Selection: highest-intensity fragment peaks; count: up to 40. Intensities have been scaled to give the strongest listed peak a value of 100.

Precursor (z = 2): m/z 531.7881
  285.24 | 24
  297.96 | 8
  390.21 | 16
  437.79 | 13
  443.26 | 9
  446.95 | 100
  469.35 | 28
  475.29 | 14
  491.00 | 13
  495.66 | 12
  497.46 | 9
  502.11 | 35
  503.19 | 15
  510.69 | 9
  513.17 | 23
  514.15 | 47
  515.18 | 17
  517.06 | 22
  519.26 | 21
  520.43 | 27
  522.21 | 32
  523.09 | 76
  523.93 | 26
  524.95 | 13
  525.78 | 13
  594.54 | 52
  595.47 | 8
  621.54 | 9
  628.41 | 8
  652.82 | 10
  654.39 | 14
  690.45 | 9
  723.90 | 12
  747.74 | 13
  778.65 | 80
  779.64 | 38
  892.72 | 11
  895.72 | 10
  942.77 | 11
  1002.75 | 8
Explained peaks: 497.46 y4; 594.54 y5 +P; 297.96 y5^2+; 778.65 y7 +PS; 892.72 y8 +N; 446.95 y8^2+; 285.24 b3 +AVN; 469.35 b5 +PS; 523.09 precursor-H2O^2+; 595.47 y5 isotope; 779.64 y7 isotope
Peptide call: AVNPSPPPQR (90%)
Calculated mass: 1061.5618 Da; Matched intensity: 47%; Organism: Selaginella moellendorffii; Neutral mass: 1061.562 Da

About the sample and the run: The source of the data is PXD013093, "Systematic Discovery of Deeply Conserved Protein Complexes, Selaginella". Organism(s): Selaginella moellendorffii. Recorded for this sample: run type: fraction series; material: green tissue; extract: native protein extract, size exclusion chromatography; fraction: SEC fraction 05. Protease used: trypsin. MS used: Orbitrap Fusion Lumos. MS2 resolution: low (0.5 m/z tolerance).